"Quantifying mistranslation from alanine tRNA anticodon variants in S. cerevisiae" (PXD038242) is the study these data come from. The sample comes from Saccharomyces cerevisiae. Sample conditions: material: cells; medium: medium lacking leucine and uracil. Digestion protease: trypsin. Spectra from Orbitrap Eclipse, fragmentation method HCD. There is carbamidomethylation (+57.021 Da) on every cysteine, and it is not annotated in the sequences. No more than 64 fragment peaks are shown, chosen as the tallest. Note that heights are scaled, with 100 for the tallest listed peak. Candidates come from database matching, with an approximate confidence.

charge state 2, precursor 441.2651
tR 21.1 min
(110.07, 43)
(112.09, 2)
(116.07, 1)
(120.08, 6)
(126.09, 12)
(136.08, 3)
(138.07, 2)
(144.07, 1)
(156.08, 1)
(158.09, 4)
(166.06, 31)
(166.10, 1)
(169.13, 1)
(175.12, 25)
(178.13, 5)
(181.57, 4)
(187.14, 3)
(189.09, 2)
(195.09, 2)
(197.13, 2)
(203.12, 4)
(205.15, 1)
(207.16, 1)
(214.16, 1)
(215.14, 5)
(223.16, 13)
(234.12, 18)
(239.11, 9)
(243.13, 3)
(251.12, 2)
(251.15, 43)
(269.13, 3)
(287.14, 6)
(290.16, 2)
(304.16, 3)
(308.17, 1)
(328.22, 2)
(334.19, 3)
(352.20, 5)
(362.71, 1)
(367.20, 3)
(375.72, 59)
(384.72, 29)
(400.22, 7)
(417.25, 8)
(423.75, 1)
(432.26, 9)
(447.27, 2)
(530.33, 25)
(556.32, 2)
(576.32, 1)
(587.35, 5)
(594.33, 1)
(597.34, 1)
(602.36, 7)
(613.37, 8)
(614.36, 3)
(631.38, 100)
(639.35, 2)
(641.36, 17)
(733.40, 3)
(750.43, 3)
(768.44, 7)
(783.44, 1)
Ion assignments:
175.12	y1 +R
304.16	y2 +E
417.25	y3 +I
530.33	y4 +I
631.38	y5 +T
768.44	y6 +H
384.72	y6²⁺
251.15	b2 +IH
352.20	b3 +T
158.09	y1-NH3
287.14	y2-NH3
400.22	y3-NH3
613.37	y5-H2O
750.43	y6-H2O
375.72	y6-H2O²⁺
334.19	b3-H2O
447.27	b4-H2O
223.16	a2
432.26	precursor-H2O²⁺
187.14	internal TI-CO
197.13	internal TI-H2O
215.14	internal TI
239.11	internal HT
243.13	internal IE
328.22	internal TII
110.07	H immonium
112.09	R-NH3 immonium
Best match: IHTIIER
Conf.: very strong
Next best: none in contention
Modified residues: none
Calculated mass: 880.5131 Da
Explained intensity: 73%
Bond coverage: 6 of 6
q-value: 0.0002
Source protein: eIF-2-alpha kinase activator GCN1 (GCN1, P33892)
Organism: Saccharomyces cerevisiae